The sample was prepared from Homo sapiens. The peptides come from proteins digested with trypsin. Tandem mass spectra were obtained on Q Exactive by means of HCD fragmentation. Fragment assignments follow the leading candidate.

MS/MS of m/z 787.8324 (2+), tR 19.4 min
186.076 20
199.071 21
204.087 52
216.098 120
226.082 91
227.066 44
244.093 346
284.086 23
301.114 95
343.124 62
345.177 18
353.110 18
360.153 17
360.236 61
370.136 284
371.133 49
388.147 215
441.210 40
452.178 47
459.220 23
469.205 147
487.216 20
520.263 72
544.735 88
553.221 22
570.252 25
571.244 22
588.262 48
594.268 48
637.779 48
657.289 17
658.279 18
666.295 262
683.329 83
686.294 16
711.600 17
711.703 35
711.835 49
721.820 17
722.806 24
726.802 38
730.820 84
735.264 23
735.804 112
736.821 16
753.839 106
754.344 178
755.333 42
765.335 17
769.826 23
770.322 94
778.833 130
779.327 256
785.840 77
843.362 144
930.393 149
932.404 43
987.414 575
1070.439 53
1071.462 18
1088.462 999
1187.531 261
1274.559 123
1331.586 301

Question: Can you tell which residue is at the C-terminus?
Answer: Arginine [R].

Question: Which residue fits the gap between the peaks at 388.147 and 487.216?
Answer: The match is valine (V): gap 99.069, residue mass 99.068.

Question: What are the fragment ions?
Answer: {"216.098": "a2", "226.082": "b2-H2O", "227.066": "b2-NH3", "244.093": "b2", "284.086": "b3-NH3", "301.114": "b3", "345.177": "internal GSVT", "360.153": "a4", "360.236": "y3", "370.136": "b4-H2O", "388.147": "b4", "459.220": "a5", "469.205": "b5-H2O", "487.216": "b5", "520.263": "y4", "544.735": "y9^2", "570.252": "b6-H2O", "588.262": "b6", "594.268": "y10^2", "637.779": "y11^2", "657.289": "y12-H2O^2", "666.295": "y12^2", "683.329": "y5", "730.820": "y13^2", "778.833": "precursor-H2O^2", "779.327": "precursor-NH3^2", "843.362": "y6", "930.393": "y7", "987.414": "y8", "1088.462": "y9", "1187.531": "y10", "1274.559": "y11", "1331.586": "y12"}

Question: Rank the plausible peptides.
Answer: NEGSVTGSC[Carbamidomethyl]YC[Carbamidomethyl]GKR 99%

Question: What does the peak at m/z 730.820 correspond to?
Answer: It is y13^2 at m/z 730.820: the last 13 residues (EGSVTGSCYCGKR), charge 2+.